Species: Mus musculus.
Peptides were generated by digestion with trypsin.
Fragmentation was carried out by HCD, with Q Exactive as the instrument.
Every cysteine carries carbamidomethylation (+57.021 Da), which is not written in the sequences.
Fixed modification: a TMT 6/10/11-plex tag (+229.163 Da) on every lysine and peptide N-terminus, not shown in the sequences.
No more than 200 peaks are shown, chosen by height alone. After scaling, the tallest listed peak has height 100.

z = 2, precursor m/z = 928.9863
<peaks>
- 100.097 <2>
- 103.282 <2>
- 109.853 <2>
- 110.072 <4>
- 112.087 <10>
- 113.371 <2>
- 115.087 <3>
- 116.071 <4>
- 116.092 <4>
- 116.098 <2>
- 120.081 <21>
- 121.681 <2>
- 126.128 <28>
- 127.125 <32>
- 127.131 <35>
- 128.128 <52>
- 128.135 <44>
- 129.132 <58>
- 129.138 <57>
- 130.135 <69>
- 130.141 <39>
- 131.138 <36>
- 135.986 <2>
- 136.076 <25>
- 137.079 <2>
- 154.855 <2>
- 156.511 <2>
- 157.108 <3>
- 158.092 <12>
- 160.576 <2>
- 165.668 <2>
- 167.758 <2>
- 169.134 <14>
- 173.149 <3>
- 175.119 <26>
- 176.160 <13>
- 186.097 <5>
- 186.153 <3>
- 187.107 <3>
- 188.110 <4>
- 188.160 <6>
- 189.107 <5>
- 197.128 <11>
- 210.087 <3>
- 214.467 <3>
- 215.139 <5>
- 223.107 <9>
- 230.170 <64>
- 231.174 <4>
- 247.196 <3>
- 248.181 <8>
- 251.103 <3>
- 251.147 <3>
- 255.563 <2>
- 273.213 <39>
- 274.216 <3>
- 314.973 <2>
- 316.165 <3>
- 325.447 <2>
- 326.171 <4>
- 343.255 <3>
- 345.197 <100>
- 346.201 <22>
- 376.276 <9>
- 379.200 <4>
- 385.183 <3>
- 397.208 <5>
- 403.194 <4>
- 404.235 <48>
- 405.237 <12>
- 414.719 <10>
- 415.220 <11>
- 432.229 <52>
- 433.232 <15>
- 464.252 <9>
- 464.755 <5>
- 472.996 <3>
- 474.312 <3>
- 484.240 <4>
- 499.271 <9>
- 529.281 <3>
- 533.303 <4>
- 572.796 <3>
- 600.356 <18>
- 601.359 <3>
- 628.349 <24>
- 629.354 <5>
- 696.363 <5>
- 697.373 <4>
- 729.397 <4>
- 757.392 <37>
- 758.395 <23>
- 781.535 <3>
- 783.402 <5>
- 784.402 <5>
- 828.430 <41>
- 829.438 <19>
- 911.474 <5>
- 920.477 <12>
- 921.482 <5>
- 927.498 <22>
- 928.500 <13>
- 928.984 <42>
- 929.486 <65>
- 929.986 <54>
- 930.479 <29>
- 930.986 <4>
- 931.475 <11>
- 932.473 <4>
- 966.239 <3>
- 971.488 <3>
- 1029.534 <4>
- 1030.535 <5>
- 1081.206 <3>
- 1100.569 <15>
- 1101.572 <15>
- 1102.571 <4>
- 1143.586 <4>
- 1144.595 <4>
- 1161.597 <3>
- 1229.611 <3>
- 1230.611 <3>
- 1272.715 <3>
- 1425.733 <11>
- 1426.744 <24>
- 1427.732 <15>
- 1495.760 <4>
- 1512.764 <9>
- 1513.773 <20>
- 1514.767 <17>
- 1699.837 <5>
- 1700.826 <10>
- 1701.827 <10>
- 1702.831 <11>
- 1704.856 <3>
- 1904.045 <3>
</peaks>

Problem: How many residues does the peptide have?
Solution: The peptide has 15 residues.

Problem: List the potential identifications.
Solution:
- DSPVEAVFSYLTGSR 99%

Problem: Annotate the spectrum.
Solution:
imm. R-NH3	112.087
imm. F	120.081
tag reporter	126.128
tag reporter	127.125
tag reporter	127.131
tag reporter	128.128
tag reporter	128.135
tag reporter	129.132
tag reporter	129.138
tag reporter	130.135
tag reporter	130.141
tag reporter	131.138
imm. Y	136.076
imm. Y M+1	137.079
y_1-H2O+	157.108
y_1-NH3+	158.092
PV-CO internal	169.134
y_1+	175.119
PV internal	197.128
LT internal	215.139
SY-CO internal	223.107
whole tag	230.170
whole tag M+1	231.174
SY internal	251.103
PVE internal	326.171
b_1+	345.197
b_1+ M+1	346.201
PVEA internal	397.208
y_4-NH3+	403.194
a_2+	404.235
a_2+ M+1	405.237
b_2+	432.229
b_2+ M+1	433.232
b_3+	529.281
y_5+	533.303
a_4+	600.356
a_4+ M+1	601.359
b_4+	628.349
b_4+ M+1	629.354
y_6+	696.363
a_5+	729.397
b_5+	757.392
b_5+ M+1	758.395
y_7+	783.402
y_7+ M+1	784.402
b_6+	828.430
b_6+ M+1	829.438
precursor-NH3++	920.477
precursor++	928.984
precursor++ M+1	929.486
precursor++ M+2	929.986
y_9+	1029.534
y_10+	1100.569
y_10+ M+1	1101.572
y_10+ M+2	1102.571
b_9-H2O+	1143.586
b_9-H2O+ M+1	1144.595
b_9+	1161.597
y_11+	1229.611
y_11+ M+1	1230.611
y_13+	1425.733
y_14+	1512.764

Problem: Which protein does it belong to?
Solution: Nuclear pore complex protein Nup98-Nup96 (Nup98, Q6PFD9), residues 1327 to 1341.

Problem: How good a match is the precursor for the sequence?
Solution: From the calculated m/z, 928.9832, an error of +3.3 ppm follows.